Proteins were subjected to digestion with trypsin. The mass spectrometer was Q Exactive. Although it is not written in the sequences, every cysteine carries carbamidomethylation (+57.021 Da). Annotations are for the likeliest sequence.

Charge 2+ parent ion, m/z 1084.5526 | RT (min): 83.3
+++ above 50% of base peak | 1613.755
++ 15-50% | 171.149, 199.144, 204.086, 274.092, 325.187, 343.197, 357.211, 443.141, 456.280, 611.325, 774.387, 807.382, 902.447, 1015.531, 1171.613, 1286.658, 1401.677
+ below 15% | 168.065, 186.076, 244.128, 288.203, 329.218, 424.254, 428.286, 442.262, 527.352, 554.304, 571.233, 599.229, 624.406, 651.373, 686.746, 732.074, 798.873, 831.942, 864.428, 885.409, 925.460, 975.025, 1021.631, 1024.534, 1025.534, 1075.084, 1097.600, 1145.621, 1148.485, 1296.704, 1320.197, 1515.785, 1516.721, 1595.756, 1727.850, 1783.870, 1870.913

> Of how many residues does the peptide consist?
Its length is 20 residues.

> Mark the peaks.
1613.755 y14
1171.613 y10
199.144 b2
902.447 y7
357.211 internal-VSGL
1015.531 y8
774.387 y6
1401.677 y12
1286.658 y11
611.325 y5
343.197 internal-VVSG
171.149 a2
807.382 y14(2+)
443.141 internal-PDDD
244.128 internal-VSG
1783.870 y16
288.203 y2
599.229 internal-PDDDGV
1595.756 y14-18
424.254 b5-18
554.304 y4
442.262 b5
798.873 y14-17(2+)

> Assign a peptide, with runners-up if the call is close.
VVVSGLPDDDGVIQYGHELR - 99%

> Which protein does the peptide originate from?
Complement factor H (cfhl5, A0ABM3CBB4), residues 173 to 192.

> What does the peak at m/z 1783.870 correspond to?
The ion at m/z 1783.870 is y16, corresponding to the last 16 residues (GLPDDDGVIQYGHELR), charge 1+.

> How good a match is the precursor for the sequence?
By calculation the m/z is 1084.5527, which means an error of -0.1 ppm.

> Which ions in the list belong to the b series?
b2 and b5.